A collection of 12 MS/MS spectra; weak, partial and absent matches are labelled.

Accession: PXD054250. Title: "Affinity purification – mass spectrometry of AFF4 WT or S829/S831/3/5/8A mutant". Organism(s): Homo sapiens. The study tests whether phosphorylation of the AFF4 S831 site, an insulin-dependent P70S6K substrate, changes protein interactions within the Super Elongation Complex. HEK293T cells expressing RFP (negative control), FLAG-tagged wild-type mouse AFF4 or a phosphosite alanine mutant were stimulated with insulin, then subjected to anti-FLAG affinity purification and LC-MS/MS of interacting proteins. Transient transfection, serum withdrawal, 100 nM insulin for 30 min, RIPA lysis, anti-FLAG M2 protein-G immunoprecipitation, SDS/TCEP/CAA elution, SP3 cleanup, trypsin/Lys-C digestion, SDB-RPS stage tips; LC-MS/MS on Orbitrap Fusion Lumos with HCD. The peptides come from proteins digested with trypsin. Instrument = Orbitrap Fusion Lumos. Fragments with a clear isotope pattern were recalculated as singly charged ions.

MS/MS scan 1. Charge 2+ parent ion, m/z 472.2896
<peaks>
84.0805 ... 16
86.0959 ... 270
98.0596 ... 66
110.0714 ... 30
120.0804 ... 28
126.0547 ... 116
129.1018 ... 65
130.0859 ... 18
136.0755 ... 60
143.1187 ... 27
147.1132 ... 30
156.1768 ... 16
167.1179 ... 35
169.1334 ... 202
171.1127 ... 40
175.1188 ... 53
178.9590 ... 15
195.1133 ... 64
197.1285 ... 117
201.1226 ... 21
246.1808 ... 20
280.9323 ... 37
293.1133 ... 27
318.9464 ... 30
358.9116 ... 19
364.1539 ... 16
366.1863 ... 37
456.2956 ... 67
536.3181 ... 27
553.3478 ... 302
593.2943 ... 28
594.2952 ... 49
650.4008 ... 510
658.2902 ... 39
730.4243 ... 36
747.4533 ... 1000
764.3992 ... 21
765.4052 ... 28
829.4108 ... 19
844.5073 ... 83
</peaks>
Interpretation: VPPPPPIAR
Assignment confidence: confident, 99%
Protein: Heterogeneous nuclear ribonucleoproteins C1/C2 (HNRNPC, P07910)
Measured neutral mass: 942.565 Da
Order not fixed by the main ion series: P6-A8
Fragment ions:
747.4533 → y7
650.4008 → y6
553.3478 → y5
86.0959 → immonium L/I
169.1334 → a2
197.1285 → b2
844.5073 → y8
456.2956 → y4
195.1133 → internal PP
175.1188 → y1
730.4243 → y7-NH3
167.1179 → internal PP-CO
536.3181 → y5-NH3

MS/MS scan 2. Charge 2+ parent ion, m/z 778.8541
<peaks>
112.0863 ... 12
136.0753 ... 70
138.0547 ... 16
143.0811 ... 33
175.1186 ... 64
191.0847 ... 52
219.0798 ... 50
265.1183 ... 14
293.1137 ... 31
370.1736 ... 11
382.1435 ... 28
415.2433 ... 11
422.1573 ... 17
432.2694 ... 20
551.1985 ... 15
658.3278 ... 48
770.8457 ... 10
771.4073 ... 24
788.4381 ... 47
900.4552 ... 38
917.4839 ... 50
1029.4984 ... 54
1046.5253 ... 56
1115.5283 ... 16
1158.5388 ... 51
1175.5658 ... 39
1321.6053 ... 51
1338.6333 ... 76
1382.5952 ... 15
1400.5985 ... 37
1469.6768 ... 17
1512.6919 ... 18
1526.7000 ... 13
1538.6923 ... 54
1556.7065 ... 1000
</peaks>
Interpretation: SMYEEEINETRR
Assignment confidence: confident, 99%
Protein: Lamin-B1 (LMNB1, P20700)
Measured neutral mass: 1555.694 Da
Order not fixed by the main ion series: I7-E9, T10-R11
Fragment ions:
1556.7065 → parent
1338.6333 → y10
136.0753 → immonium Y
175.1186 → y1
1046.5253 → y8
1029.4984 → y8-NH3
191.0847 → a2
1321.6053 → y10-NH3
1158.5388 → y9-NH3
219.0798 → b2
917.4839 → y7
658.3278 → y5-NH3
788.4381 → y6
1175.5658 → y9
900.4552 → y7-NH3
382.1435 → b3
771.4073 → y6-NH3
432.2694 → y3
1469.6768 → y11
422.1573 → internal YEE
551.1985 → internal YEEE
1382.5952 → b11
112.0863 → immonium R-NH3
415.2433 → y3-NH3

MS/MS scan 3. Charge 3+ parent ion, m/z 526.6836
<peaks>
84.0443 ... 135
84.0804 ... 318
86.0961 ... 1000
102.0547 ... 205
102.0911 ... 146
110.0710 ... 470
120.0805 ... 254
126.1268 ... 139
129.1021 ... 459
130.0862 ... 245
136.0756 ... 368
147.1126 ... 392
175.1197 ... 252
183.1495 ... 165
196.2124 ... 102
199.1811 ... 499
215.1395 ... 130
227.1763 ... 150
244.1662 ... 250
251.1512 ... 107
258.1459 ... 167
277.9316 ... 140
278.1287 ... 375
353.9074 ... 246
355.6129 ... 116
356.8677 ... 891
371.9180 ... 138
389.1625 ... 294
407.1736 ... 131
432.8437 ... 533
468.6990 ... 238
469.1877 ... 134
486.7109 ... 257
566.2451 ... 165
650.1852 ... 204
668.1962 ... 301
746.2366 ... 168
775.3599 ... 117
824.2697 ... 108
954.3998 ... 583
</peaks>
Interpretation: no peptide assigned
Measured neutral mass: 1577.029 Da

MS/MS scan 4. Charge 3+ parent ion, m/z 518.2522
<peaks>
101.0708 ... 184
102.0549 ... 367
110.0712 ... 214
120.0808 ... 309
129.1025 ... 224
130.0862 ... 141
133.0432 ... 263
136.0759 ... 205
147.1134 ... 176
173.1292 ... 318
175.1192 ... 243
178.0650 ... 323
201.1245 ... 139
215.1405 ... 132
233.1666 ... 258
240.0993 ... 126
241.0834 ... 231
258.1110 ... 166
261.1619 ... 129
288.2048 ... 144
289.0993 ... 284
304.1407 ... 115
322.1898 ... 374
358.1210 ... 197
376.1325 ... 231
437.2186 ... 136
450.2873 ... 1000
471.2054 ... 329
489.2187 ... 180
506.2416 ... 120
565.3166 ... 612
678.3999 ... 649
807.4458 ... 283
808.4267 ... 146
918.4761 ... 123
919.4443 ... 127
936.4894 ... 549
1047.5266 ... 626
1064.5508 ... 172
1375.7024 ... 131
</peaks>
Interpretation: C[Carbamidomethyl]QSLQEELDFRK
Assignment confidence: confident, 99%
Protein: Lamin-B2 (LMNB2, Q03252)
Measured neutral mass: 1551.735 Da
Order not fixed by the main ion series: C1-Q2, F10-R11
Fragment ions:
450.2873 → y3
678.3999 → y5
1047.5266 → y8-NH3
565.3166 → y4
936.4894 → y7
102.0549 → immonium E
471.2054 → b4-H2O
173.1292 → internal SL-CO
120.0808 → immonium F
289.0993 → b2
807.4458 → y6
133.0432 → a1
376.1325 → b3
129.1025 → y1-H2O
358.1210 → b3-H2O
101.0708 → immonium Q
489.2187 → b4
147.1134 → y1
1064.5508 → y8
258.1110 → internal QE
130.0862 → y1-NH3
201.1245 → internal SL
1375.7024 → y11-NH3
240.0993 → internal QE-H2O
918.4761 → y7-H2O

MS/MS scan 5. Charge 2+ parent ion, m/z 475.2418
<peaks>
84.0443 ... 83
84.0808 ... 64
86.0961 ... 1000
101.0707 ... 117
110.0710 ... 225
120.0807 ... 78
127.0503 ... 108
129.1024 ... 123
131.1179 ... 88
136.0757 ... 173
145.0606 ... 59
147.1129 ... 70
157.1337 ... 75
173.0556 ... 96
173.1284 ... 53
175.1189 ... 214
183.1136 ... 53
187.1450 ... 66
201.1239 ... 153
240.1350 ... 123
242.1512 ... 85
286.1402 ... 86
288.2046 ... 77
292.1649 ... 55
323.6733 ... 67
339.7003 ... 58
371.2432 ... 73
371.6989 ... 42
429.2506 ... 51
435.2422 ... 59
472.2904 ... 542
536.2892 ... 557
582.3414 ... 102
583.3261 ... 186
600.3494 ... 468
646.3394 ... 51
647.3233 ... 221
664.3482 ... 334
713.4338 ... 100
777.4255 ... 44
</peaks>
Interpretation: GDLQTM[Oxidation]LR
Assignment confidence: confident, 99%
Protein: SUN domain-containing protein 1 (SUN1, O94901)
Measured neutral mass: 948.469 Da
Order not fixed by the main ion series: G1-D2
Fragment ions:
86.0961 → immonium L/I
536.2892 → y4
472.2904 → y4-CH4SO
600.3494 → y5-CH4SO
664.3482 → y5
647.3233 → y5-NH3
175.1189 → y1
101.0707 → immonium Q
713.4338 → y6-CH4SO
173.0556 → b2
286.1402 → b3
242.1512 → internal LQ
84.0443 → immonium Q-NH3
288.2046 → y2
371.2432 → y3-CH4SO
323.6733 → y5-H2O++
435.2422 → y3
145.0606 → a2
646.3394 → y5-H2O
777.4255 → y6

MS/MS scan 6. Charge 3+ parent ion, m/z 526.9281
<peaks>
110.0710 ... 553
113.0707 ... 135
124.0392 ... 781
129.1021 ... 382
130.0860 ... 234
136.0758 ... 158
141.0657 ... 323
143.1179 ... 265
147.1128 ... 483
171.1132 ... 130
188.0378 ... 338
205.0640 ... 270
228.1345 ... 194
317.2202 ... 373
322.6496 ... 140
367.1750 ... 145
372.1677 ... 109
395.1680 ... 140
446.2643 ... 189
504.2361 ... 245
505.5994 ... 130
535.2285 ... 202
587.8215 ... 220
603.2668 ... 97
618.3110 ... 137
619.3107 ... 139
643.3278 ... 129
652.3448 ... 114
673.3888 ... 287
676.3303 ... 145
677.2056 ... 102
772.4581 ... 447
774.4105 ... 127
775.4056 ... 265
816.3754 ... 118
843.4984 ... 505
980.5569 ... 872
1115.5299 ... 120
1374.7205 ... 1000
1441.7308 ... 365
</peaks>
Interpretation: GM[Oxidation]AEGHHAVNIEGLK
Assignment confidence: confident, 99%
Protein: KN motif and ankyrin repeat domain-containing protein 1 (KANK1, Q14678)
Measured neutral mass: 1577.762 Da
Order not fixed by the main ion series: G1-M2, G5-H6, N10-I11, G13-L14
Fragment ions:
1374.7205 → y13
980.5569 → y9
110.0710 → immonium H
843.4984 → y8
147.1128 → y1
772.4581 → y7
129.1021 → y1-H2O
317.2202 → y3
141.0657 → b2-CH4SO
673.3888 → y6
205.0640 → b2
143.1179 → internal AV-CO
130.0860 → y1-NH3
587.8215 → y11++
535.2285 → b6-CH4SO
228.1345 → internal NI
446.2643 → y4
395.1680 → internal AEGH
505.5994 → parent-CH4SO+++
171.1132 → internal AV
652.3448 → y12++

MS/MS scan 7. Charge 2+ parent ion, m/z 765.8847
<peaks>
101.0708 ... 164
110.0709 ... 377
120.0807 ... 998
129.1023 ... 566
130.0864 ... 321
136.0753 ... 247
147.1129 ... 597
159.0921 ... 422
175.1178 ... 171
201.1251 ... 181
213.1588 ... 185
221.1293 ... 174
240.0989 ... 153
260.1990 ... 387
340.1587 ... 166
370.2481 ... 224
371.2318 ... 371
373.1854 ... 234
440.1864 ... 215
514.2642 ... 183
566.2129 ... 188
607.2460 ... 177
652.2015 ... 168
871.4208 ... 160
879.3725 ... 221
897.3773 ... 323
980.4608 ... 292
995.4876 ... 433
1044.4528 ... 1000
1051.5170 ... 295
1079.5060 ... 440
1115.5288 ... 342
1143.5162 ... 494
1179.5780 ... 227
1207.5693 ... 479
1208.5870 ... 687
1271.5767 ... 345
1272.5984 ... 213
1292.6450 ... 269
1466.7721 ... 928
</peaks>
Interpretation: RTDM[Oxidation]EFTFVQLK
Assignment confidence: confident, 99%
Protein: Keratin, type II cytoskeletal 80 (KRT80, Q6KB66)
Measured neutral mass: 1529.755 Da
Order not fixed by the main ion series: R1-D3, M4-T7
Fragment ions:
1044.4528 → b8
120.0807 → immonium F
147.1129 → y1
129.1023 → y1-H2O
1143.5162 → b9
260.1990 → y2
371.2318 → y3-NH3
1271.5767 → b10
1115.5288 → a9
897.3773 → b7
130.0864 → y1-NH3
373.1854 → b3
370.2481 → y3-H2O
879.3725 → b7-H2O
440.1864 → b7-H2O++
101.0708 → immonium Q

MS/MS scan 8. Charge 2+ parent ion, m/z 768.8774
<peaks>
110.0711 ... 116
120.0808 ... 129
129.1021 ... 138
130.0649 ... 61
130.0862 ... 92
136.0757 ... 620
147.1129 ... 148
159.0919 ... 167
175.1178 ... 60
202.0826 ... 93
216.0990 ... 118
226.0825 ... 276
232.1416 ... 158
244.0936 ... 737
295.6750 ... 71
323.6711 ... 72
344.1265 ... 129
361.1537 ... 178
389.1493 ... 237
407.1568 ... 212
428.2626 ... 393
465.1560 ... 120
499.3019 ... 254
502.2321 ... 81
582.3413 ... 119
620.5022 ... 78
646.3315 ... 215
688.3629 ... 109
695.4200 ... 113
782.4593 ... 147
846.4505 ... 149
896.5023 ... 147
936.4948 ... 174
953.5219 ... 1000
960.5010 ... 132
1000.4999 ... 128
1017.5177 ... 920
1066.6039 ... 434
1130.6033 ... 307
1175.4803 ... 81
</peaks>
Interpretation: ENYLGNSLM[Oxidation]APVGR
Assignment confidence: confident, 99%
Protein: Multiple myeloma tumor-associated protein 2 (MMTAG2, Q9BU76)
Measured neutral mass: 1535.740 Da
Order not fixed by the main ion series: E1-N2, S7-L8, P11-V12
Fragment ions:
953.5219 → y10-CH4SO
1017.5177 → y10
244.0936 → b2
136.0757 → immonium Y
1066.6039 → y11-CH4SO
428.2626 → y4
1130.6033 → y11
226.0825 → b2-H2O
499.3019 → y5
389.1493 → b3-H2O
646.3315 → y6
407.1568 → b3
232.1416 → y2
846.4505 → y8
782.4593 → y8-CH4SO
896.5023 → y9-CH4SO
960.5010 → y9
1000.4999 → y10-NH3
582.3413 → y6-CH4SO
216.0990 → a2
695.4200 → y7-CH4SO
202.0826 → internal NS
502.2321 → b4-H2O
175.1178 → y1

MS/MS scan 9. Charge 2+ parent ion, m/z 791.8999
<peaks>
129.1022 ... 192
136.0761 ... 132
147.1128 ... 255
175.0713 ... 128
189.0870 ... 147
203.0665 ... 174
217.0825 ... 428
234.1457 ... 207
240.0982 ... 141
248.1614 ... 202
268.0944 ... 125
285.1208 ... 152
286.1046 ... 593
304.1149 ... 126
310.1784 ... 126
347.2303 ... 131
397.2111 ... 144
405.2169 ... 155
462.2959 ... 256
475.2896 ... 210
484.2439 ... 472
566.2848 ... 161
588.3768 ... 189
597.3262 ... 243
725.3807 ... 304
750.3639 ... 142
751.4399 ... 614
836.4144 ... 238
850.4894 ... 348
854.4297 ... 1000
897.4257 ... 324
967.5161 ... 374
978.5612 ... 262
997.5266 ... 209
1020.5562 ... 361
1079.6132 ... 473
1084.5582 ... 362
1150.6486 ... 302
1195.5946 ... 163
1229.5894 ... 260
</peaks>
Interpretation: TDSEATNIYLQLSK
Assignment confidence: confident, 99%
Protein: RecQ-like DNA helicase BLM (BLM, P54132)
Measured neutral mass: 1581.785 Da
Order not fixed by the main ion series: T1-D2, N7-I8
Fragment ions:
751.4399 → y6
286.1046 → b3-H2O
1079.6132 → y9
217.0825 → b2
1150.6486 → y10
978.5612 → y8
147.1128 → y1
475.2896 → y4
234.1457 → y2
129.1022 → y1-H2O
588.3768 → y5
405.2169 → internal YLQ
189.0870 → a2
136.0761 → immonium Y
347.2303 → y3
304.1149 → b3

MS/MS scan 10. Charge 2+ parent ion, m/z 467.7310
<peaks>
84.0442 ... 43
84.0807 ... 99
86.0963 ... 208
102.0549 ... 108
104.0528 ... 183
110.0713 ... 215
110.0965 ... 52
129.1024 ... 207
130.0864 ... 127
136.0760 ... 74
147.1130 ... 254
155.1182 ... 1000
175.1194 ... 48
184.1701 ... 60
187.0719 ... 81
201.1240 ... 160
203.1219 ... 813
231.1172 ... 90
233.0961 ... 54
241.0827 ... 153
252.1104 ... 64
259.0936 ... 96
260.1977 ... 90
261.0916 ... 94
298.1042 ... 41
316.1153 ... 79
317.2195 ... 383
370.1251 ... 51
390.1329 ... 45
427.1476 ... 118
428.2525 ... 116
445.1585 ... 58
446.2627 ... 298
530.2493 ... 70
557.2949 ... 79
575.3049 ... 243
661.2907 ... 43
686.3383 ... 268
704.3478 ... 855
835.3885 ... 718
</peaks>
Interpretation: VMEEEGLK
Assignment confidence: confident, 99%
Protein: Serine/threonine-protein kinase 38 (STK38, Q15208)
Measured neutral mass: 933.447 Da
Order not fixed by the main ion series: none
Fragment ions:
704.3478 → y6
203.1219 → a2
835.3885 → y7
317.2195 → y3
446.2627 → y4
686.3383 → y6-H2O
147.1130 → y1
575.3049 → y5
86.0963 → immonium L/I
129.1024 → y1-H2O
104.0528 → immonium M
241.0827 → internal EE-H2O
130.0864 → y1-NH3
428.2525 → y4-H2O
102.0549 → immonium E
84.0807 → immonium K-NH3
259.0936 → internal EE
261.0916 → internal ME
231.1172 → b2
260.1977 → y2
187.0719 → internal EG
557.2949 → y5-H2O
316.1153 → internal EEG
445.1585 → internal EEEG
233.0961 → internal ME-CO
390.1329 → internal MEE
84.0442 → immonium E-H2O
298.1042 → internal EEG-H2O

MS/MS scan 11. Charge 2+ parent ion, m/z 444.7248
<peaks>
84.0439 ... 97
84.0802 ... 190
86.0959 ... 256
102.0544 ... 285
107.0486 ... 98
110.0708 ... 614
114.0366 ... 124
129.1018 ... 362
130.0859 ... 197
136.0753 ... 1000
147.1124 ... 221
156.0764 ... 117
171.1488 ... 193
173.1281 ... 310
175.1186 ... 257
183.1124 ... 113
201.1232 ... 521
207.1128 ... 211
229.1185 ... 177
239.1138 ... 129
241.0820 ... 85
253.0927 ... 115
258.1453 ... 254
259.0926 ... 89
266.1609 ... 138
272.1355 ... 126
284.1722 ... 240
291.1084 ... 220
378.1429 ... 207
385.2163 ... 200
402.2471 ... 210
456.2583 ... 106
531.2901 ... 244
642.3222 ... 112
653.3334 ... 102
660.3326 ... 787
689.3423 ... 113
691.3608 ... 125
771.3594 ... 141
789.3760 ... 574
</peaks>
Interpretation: VEEELNR
Assignment confidence: fairly confident, 90%
Measured neutral mass: 887.435 Da
Order not fixed by the main ion series: L5-N6
Fragment ions:
660.3326 → y5
789.3760 → y6
201.1232 → a2
102.0544 → immonium E
175.1186 → y1
86.0959 → immonium L/I
531.2901 → y4
402.2471 → y3
385.2163 → y3-NH3
229.1185 → b2
771.3594 → y6-H2O
272.1355 → y2-NH3
642.3222 → y5-H2O
84.0439 → immonium E-H2O

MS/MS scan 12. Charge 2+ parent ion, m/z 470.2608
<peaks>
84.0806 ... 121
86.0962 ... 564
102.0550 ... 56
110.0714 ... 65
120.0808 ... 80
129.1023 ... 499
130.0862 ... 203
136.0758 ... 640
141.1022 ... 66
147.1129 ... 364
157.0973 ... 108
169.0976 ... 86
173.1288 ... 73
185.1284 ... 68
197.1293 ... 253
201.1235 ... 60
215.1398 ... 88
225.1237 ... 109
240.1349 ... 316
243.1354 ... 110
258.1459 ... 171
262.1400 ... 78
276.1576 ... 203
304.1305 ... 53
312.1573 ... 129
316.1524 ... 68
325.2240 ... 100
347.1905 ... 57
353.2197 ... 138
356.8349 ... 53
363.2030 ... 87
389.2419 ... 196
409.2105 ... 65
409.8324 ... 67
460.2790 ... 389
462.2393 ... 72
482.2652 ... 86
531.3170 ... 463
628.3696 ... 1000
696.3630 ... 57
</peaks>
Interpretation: VPDPSPVTK
Assignment confidence: tentative, 45%
Measured neutral mass: 938.507 Da
Fragment ions:
628.3696 → y6
129.1023 → y1-H2O
531.3170 → y5
147.1129 → y1
197.1293 → b2
130.0862 → y1-NH3
312.1573 → b3
84.0806 → immonium K-NH3
482.2652 → internal PSPVT
409.2105 → b4